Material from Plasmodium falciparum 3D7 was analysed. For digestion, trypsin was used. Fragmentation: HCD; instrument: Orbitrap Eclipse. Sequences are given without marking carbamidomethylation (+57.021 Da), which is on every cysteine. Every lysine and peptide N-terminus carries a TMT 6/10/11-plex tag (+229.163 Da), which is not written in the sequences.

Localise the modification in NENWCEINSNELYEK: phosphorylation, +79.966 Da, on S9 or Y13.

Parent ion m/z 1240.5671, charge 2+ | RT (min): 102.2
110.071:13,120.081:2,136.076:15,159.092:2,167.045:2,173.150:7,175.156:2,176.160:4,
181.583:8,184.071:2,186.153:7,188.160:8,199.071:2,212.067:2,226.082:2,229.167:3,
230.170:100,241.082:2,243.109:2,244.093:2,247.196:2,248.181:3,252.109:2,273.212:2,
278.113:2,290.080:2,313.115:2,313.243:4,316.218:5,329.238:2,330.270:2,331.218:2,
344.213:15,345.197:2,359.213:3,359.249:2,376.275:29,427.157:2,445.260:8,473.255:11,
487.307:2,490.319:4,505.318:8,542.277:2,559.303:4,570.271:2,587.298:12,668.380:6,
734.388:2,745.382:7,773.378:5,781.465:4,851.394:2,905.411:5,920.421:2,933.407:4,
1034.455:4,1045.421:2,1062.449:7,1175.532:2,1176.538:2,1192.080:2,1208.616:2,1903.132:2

Agreement with y3 at 668.380 and y4 at 781.465 is found for S9 but not for Y13. site: S9 | peptide: NENWCEINS[Phospho]NELYEK.

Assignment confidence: firm, 99%
Peaks accounted for:
| m/z | ion |
|---|---|
| 230.170 | tag ion |
| 376.275 | y1 |
| 344.213 | b1 |
| 136.076 | imm Y |
| 587.298 | b3 |
| 473.255 | b2 |
| 445.260 | a2 |
| 505.318 | y2 |
| 1062.449 | b6 |
| 745.382 | a4 |
| 668.380 | y3 |
| 905.411 | a5 |
| 316.218 | a1 |
| 773.378 | b4 |
| 933.407 | b5 |
| 559.303 | a3 |
| 781.465 | y4 |
| 1034.455 | a6 |
| 570.271 | b3-NH3 |
| 1045.421 | b6-NH3 |
| 159.092 | imm W |
| 1176.538 | b7 13C |
| 1175.532 | b7 |
| 487.307 | y2-H2O |
| 359.249 | y1-NH3 |